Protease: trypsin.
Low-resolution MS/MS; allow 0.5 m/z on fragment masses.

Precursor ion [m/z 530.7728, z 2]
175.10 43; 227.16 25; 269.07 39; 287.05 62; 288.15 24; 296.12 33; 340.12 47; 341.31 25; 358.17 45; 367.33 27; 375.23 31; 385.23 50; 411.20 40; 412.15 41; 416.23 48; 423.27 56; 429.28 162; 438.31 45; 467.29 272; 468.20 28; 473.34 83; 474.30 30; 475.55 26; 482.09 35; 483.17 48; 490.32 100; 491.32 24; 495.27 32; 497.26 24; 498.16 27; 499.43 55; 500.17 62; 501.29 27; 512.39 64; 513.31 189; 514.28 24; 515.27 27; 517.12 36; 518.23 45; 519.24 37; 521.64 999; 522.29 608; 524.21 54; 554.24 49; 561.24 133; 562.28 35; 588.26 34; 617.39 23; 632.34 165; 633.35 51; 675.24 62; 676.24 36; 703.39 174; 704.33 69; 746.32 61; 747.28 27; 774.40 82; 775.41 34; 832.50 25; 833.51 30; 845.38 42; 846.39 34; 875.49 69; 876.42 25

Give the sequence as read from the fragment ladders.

The precursor, m/z 530.7728 with charge state 2+, has neutral mass 1059.531 Da.

y ladder, read from the C-terminal end, beginning with water plus a proton (19.018):
y1 175.10: +156.08 = R
y3 375.23: +200.13 = possibly A + E, or L/I + S, or T + V (order not shown)
y4 490.32: +115.09 = D
y5 561.24: +70.92 = A
y6 632.34: +71.10 = A
y7 703.39: +71.05 = A
y8 774.40: +71.01 = A
y9 875.49: +101.09 = T
Gap between the last y ion and the whole peptide (MH+): 185.05 = possibly A + N, or G + K/Q (order not shown)

From a start of one proton (1.007), the b ions read from the N-terminal end:
b ion 287.05: +286.04 = a stretch that the mass alone does not identify
b ion 429.28: +142.23 = a gap consistent with A + A
b ion 500.17: +70.89 = A

Putting the steps together: <gap 185.05>TAAAAD<gap 200.13>R. This is not a full sequence.

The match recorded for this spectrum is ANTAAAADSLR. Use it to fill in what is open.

AN weighs 185.080, for the gap of 185.05.
SL weighs 200.116, for the gap of 200.13.
Whole peptide: calculated 1059.531 Da, measured 1059.531.

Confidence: high, 99%
Peak annotations: 521.64 = p-H2O++; 703.39 = y7; 632.34 = y6; 429.28 = b5; 561.24 = y5; 490.32 = y4; 473.34 = y4-NH3; 774.40 = y8; 704.33 = y7 13C; 875.49 = y9; 287.05 = b3; 500.17 = b6; 633.35 = y6 13C; 554.24 = b7-NH3; 483.17 = b6-NH3; 340.12 = b4-H2O; 175.10 = y1; 412.15 = b5-NH3; 411.20 = b5-H2O; 269.07 = b3-H2O; 562.28 = y5 13C; 775.41 = y8 13C; 375.23 = y3; 474.30 = y4-NH3 13C; 501.29 = b6 13C; 876.42 = y9 13C; 491.32 = y4 13C